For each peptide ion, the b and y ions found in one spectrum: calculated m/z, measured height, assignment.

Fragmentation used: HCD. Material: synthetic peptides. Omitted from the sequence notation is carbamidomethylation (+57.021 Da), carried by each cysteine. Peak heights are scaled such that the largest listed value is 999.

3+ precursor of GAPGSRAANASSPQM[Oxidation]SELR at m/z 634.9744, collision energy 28
(129.066 26) [b2]  (175.119 29) [y1]  (226.119 39) [b3]
(283.140 12) [b4]  (288.203 49) [y2]  (334.677 9) [b8++]
(390.189 19) [y6++]  (391.699 69) [b9++]  (417.246 12) [y3]
(427.217 162) [b10++]  (438.716 999) [y7++]  (470.733 72) [b11++]
(482.232 239) [y8++]  (504.278 67) [y4]  (514.249 41) [b12++]
(525.748 23) [y9++]  (562.776 14) [b13++]  (597.310 16) [b7]
(618.288 15) [y11++]  (626.805 26) [b14++]  (651.313 86) [y5]
(668.347 40) [b8]  (700.323 12) [b15++]  (779.372 56) [y6]
(782.390 67) [b9]  (810.892 28) [y15++]  (839.402 56) [y16++]
(853.427 114) [b10]  (876.424 561) [y7]  (887.929 63) [y17++]
(923.447 20) [y18++]  (940.460 108) [b11]  (963.456 134) [y8]
(1027.492 289) [b12]  (1050.488 64) [y9]

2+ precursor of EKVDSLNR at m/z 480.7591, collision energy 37
(175.119 278) [y1]  (258.145 74) [b2]  (289.162 63) [y2]
(357.213 111) [b3]  (402.246 99) [y3]  (416.238 66) [y7++]
(472.240 83) [b4]  (489.278 779) [y4]  (604.305 934) [y5]
(703.373 999) [y6]

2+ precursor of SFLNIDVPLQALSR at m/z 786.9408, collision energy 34
(175.119 50) [y1]  (235.108 574) [b2]  (262.151 61) [y2]
(348.192 196) [b3]  (375.235 29) [y3]  (392.737 30) [y7++]
(446.272 72) [y4]  (462.235 184) [b4]  (556.327 5) [y10++]
(574.331 39) [y5]  (575.319 88) [b5]  (687.415 26) [y6]
(690.346 20) [b6]  (784.468 999) [y7]  (789.414 17) [b7]
(883.536 310) [y8]  (998.563 669) [y9]  (999.551 167) [b9]
(1111.647 176) [y10]  (1225.690 197) [y11]  (1338.774 32) [y12]